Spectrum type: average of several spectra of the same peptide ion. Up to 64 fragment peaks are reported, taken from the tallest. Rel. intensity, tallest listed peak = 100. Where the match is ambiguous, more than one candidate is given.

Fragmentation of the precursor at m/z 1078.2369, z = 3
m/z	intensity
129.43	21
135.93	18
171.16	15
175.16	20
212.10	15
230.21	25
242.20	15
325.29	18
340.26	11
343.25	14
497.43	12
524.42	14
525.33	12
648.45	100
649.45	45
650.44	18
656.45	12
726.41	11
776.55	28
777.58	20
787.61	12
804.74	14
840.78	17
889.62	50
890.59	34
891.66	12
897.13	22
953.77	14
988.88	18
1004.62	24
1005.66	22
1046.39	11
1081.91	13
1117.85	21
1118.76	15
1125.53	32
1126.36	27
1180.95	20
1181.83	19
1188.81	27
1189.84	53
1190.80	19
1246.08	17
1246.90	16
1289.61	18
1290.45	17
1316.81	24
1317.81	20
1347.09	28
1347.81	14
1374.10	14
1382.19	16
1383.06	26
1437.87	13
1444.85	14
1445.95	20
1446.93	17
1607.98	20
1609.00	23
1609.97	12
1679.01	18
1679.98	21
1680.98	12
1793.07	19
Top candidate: LGATQANSIQSADAILAYQQALDLKPNYVR
Est. probability: 99%
Lower-ranked matches: -
Molecular formula: C142H230N40O46
Calculated monoisotopic mass: 3231.6888 Da
Bond coverage: 21 of 29
Ion assignments: 171.16 -> b2, 175.16 -> y1, 242.20 -> b3, 325.29 -> b4-H2O, 343.25 -> b4, 524.42 -> b6-H2O, 648.45 -> y5, 649.45 -> y5+i, 656.45 -> b7, 726.41 -> b8-NH3, 776.55 -> y6, 804.74 -> y13^2 or b17-H2O^2, 889.62 -> y7, 890.59 -> y7+i, 988.88 -> y17^2, 1004.62 -> y8, 1046.39 -> y18^2, 1081.91 -> y19^2, 1117.85 -> y9, 1118.76 -> y9+i, 1125.53 -> y20^2, 1188.81 -> y10, 1246.08 -> y22^2, 1289.61 -> y23^2, 1316.81 -> y11, 1317.81 -> y11+i, 1382.19 -> y25^2, 1444.85 -> y12, 1445.95 -> y26^2, 1607.98 -> y13, 1679.01 -> y14, 1679.98 -> y14+i

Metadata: Species: Zea mays. Peptide fragmentation: HCD. Fragment m/z values are accurate only to about 0.5.